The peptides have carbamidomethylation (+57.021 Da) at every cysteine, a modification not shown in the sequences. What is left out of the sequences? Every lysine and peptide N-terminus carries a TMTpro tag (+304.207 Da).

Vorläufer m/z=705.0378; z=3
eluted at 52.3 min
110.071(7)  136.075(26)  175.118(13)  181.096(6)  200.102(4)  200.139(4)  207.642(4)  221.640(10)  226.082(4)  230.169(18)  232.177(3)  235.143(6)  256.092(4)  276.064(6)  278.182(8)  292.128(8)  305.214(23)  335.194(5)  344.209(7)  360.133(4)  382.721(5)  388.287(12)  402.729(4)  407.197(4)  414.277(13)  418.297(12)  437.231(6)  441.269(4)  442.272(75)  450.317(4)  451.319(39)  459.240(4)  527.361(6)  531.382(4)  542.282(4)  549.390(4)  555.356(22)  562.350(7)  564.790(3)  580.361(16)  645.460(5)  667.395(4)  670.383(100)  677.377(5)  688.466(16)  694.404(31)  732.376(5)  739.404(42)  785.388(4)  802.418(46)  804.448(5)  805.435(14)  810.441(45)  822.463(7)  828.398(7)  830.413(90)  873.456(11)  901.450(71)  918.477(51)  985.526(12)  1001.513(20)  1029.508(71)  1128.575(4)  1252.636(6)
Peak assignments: 451.319 y1+ | 580.361 y2+ | 694.404 y3+ | 822.463 y4+ | 985.526 y5+ | 442.272 b1+ | 221.640 b1++ | 555.356 b2+ | 278.182 b2++ | 670.383 b3+ | 830.413 b4+ | 901.450 b5+ | 1029.508 b6+ | 1128.575 b7+ | 564.790 b7++ | 562.350 y2-H2O+ | 677.377 y3-NH3+ | 804.448 y4-H2O+ | 805.435 y4-NH3+ | 402.729 y4-H2O++ | 414.277 a1+ | 527.361 a2+ | 802.418 a4+ | 873.456 a5+ | 1001.513 a6+ | 200.102 int. AQ | 276.064 int. DC | 292.128 int. YQ | 360.133 int. CAQ | 110.071 imm. H | 136.075 imm. Y | 305.214 intact tag
Possible identities: {"HIDCAQVYQNEK": 0.99}
PTMs: only the fixed ones | Precursor mass error: -0.2 ppm | Matched intensity: 70% | Source protein: Aldo-keto reductase family 1 member B1 (Akr1b1, P45376) | Organism: Mus musculus | Precursor neutral mass: 2112.092 Da | Residues the ladder does not order: none

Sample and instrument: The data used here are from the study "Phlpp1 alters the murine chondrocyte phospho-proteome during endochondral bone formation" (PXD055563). organism=Mus musculus. Conditions of this sample: material: chondrocytes; extract: total protein (unenriched); fraction: 11. For digestion, trypsin was used. Measurements were performed with Orbitrap Fusion Lumos as the instrument.